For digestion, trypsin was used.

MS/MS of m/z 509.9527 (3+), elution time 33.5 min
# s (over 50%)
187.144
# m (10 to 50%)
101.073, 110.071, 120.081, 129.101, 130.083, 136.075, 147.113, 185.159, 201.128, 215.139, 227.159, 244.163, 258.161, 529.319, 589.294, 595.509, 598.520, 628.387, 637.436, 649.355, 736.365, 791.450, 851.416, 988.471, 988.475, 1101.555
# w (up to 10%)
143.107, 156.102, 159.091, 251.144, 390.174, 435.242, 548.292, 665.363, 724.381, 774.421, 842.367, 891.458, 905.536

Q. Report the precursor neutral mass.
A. 1526.836 Da, obtained as 3 × (m/z − 1.00728).

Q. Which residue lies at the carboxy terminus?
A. Lysine (K)

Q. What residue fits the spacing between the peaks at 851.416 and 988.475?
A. The difference is 137.059, which corresponds to histidine (H), residue mass 137.059.

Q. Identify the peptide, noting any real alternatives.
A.
1. TLVILHSDPEYLK (99%)

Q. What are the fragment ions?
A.
m/z 187.144: a2
m/z 136.075: imm(Y)
m/z 129.101: y1-H2O
m/z 649.355: y5
m/z 110.071: imm(H)
m/z 988.475: y8
m/z 147.113: y1
m/z 851.416: y7
m/z 215.139: b2
m/z 1101.555: y9

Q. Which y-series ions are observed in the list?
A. y1, y5, y7, y8 and y9.

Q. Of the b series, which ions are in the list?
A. b2.

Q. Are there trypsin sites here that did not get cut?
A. There are none.